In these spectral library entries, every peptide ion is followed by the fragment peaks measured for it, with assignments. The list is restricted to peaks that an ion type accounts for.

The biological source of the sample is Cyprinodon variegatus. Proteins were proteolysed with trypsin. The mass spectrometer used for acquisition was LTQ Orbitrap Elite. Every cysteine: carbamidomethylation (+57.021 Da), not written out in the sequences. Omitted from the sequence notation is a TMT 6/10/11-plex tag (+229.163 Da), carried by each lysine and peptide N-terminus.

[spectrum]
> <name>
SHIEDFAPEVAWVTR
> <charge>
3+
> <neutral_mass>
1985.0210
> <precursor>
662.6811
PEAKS
120.081	21 imm F
159.092	6 imm W
175.119	8 y1
199.107	9 int(PE-CO)
227.103	20 int(PE)
227.634	8 b2 2+
230.170	9 intact tag
258.124	5 int(AW)
259.140	4 y2-NH3
276.166	3 y2
284.177	7 b3 2+
317.203	9 b1
326.171	6 int(PEV)
375.235	5 y3
397.207	11 b5-H2O 2+
426.266	14 a2
436.252	4 b2-H2O
454.261	70 b2
561.312	6 y4
567.345	11 b3
632.351	13 y5
696.385	23 b4
731.419	23 y6
811.412	100 b5
860.465	17 y7
957.516	48 y8
1290.645	5 y11
P(correct): 99%

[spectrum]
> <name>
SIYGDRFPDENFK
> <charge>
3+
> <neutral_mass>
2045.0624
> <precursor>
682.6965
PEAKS
112.087	7 imm R-NH3
120.081	39 imm F
136.076	16 imm Y
230.170	100 intact tag
289.208	11 a1
317.202	41 b1
342.129	7 int(PDE)
376.276	31 y1
402.292	13 a2
430.286	30 b2
523.344	14 y2
593.349	28 b3
637.386	22 y3
650.371	10 b4
765.398	29 b5
766.436	24 y4
881.454	14 y5
893.504	14 a6
904.472	29 b6-NH3
921.490	33 b6
978.509	40 y6
1051.532	9 b7-NH3
1280.642	47 b9
1523.731	15 b11
2046.071	45 precursor
P(correct): 99%